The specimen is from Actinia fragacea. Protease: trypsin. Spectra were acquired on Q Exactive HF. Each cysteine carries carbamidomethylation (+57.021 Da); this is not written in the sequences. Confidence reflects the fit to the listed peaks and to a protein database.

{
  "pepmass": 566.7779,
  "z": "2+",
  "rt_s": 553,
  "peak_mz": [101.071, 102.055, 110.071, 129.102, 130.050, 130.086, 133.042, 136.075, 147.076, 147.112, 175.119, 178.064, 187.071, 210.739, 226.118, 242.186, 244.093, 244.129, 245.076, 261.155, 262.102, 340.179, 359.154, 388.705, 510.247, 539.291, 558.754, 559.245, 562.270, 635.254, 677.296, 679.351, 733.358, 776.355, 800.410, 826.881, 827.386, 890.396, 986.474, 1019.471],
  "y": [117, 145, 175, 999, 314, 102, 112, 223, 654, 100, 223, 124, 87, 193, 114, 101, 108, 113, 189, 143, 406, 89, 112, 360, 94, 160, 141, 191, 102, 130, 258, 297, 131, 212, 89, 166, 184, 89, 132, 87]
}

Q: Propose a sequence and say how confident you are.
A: LKEATQEADQ 99%

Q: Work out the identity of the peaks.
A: immonium Q = 101.071; immonium E = 102.055; y(1)-NH3 = 130.050; y(1) = 147.076; b(2) = 242.186; y(2)-H2O = 244.093; y(2)-NH3 = 245.076; y(2) = 262.102; internal TQE = 359.154; b(7) = 800.410; b(9) = 986.474; y(9) = 1019.471

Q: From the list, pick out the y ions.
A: y1, y2 and y9.

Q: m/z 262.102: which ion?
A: The peak at m/z 262.102 belongs to y(2), i.e. the last 2 residues (DQ), charge 1+.

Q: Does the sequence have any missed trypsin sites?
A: No cut occurred after K2, so the count is 1.

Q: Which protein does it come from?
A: Tropomyosin-2-like (LOC116295717, A0A6P8I3W1, Actinia tenebrosa), residues 114 to 123.